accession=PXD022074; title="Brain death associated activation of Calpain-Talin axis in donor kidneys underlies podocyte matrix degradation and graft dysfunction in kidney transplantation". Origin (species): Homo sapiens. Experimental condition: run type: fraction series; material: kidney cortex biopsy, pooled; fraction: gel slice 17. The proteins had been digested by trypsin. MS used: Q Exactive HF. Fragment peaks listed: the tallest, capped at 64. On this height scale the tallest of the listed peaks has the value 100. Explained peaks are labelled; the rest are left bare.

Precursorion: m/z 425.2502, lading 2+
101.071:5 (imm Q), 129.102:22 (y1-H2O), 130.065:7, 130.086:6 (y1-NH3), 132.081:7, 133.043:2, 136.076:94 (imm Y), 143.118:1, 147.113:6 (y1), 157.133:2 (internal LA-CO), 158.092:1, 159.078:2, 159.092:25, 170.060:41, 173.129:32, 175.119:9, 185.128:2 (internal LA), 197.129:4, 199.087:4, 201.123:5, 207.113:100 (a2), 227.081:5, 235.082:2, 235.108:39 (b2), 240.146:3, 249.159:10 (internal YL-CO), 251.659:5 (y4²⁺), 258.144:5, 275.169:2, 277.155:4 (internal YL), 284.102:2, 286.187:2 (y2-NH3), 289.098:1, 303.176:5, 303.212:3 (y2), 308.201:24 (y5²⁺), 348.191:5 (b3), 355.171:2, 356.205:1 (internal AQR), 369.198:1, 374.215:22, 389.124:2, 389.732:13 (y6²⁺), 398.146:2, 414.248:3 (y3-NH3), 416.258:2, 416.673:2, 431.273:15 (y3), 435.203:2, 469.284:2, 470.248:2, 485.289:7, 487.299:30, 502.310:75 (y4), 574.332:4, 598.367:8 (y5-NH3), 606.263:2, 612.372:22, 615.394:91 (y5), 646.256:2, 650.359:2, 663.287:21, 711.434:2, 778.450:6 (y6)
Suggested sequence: AYLAQRK (confidence 0.99)
Modified residues: none
Elemental formula: C38H64N12O10
Error: -1.2 ppm
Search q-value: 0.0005
Protein: Coatomer subunit epsilon (COPE, O14579)
Residues: 59-65
Species: Homo sapiens
Observed mass: 848.486 Da